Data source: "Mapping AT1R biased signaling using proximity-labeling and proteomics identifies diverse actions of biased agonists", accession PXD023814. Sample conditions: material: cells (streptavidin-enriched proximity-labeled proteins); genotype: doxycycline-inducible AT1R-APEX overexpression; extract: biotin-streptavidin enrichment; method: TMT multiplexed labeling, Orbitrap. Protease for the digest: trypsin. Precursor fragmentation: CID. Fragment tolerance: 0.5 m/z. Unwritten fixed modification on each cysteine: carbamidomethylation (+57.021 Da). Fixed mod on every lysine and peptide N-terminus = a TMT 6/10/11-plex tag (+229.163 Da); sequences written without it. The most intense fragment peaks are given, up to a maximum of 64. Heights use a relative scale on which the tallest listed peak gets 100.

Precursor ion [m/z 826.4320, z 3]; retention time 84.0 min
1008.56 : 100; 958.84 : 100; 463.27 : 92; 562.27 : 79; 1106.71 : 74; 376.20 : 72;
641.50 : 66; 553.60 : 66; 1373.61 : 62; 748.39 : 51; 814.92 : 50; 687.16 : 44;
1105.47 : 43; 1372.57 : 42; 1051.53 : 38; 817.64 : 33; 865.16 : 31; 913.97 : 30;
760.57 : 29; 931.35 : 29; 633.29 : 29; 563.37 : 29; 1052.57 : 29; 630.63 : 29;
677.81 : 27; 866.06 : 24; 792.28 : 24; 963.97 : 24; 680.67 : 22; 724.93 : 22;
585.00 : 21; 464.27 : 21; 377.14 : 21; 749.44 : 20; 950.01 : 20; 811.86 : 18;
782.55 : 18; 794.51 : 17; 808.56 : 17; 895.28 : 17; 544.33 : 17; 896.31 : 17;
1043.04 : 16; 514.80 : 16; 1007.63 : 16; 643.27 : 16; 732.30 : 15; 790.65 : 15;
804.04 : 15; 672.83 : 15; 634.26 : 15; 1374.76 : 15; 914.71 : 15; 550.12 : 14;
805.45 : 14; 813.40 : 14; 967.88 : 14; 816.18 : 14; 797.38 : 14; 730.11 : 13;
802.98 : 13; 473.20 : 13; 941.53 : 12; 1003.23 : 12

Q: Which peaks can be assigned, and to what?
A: y1 +K = 376.20; y2 +S = 463.27; y3 +V = 562.27; y4 +W = 748.39; y6 +IF = 1008.56; y7 +P = 1105.47; b6 = 931.35; b8 2+ +PA = 550.12; b10 +CI = 1372.57; b12 2+ +PI = 792.28; b13 2+ +F = 865.16; b14 2+ +W = 958.84; b16 2+ +VS = 1051.53; y3-H2O = 544.33; b10-H2O 2+ = 677.81; b10 2+ or b4 = 687.16; y1 iso1 = 377.14; y2 iso1 = 464.27; y3 iso1 = 563.37; y4 iso1 = 749.44

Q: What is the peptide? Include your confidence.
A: QEEAEDPACIPIFWVSK
Match confidence: 99%